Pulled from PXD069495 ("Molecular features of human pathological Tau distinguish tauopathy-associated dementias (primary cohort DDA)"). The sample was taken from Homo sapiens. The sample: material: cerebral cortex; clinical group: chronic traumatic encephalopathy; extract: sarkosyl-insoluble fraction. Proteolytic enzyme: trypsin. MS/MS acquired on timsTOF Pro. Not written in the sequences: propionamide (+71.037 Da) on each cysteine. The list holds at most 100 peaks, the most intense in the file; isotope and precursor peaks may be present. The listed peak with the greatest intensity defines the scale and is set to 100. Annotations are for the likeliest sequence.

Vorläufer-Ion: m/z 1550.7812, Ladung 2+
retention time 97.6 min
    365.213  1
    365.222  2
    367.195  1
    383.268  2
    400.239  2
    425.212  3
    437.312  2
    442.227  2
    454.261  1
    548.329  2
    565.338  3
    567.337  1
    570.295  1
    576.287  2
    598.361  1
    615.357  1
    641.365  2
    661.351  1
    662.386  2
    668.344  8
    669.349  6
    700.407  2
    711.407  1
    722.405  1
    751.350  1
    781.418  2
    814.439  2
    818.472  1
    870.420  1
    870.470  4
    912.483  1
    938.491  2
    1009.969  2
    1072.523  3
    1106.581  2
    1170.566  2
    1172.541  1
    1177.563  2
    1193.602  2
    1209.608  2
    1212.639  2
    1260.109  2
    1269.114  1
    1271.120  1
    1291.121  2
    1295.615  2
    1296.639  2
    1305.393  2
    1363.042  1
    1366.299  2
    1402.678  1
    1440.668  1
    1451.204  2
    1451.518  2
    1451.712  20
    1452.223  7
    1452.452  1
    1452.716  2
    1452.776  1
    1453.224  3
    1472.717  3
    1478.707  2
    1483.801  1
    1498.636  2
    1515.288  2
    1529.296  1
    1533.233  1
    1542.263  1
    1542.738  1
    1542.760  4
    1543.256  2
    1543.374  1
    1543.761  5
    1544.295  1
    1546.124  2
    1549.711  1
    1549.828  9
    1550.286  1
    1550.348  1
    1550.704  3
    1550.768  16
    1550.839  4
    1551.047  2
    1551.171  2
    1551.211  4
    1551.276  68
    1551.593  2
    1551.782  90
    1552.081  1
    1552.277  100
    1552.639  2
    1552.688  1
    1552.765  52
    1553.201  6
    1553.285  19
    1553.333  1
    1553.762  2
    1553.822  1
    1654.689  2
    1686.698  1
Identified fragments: y3 +GYK at 367.195, y6 +PFG at 668.344, y7 +L at 781.418, y10 +PVE at 1106.581, y11 +S at 1193.602, y26(2+) at 1451.712, b7 at 711.407, p-NH3(2+) at 1542.263, p(2+) at 1550.768, internal AELQ at 442.227, y6 13C at 669.349, y26(2+) 13C at 1452.223, y26(2+) 13C2 at 1452.716, y26(2+) 13C3 at 1453.224, p-NH3(2+) 13C at 1542.760, p-NH3(2+) 13C2 at 1543.256, p-NH3(2+) 13C3 at 1543.761
Best hit: VVAELQAGTCFINNYNVSPVELPFGGYK
Chance of being right: 90%
Modifications: only the fixed ones
Chemical formula: C142H214N34O42S
Bond coverage: 7 of 27
Source protein: 4-trimethylaminobutyraldehyde dehydrogenase (ALDH9A1, P49189)
Location: 434-461
Species: Homo sapiens
Observed mass: 3099.548 Da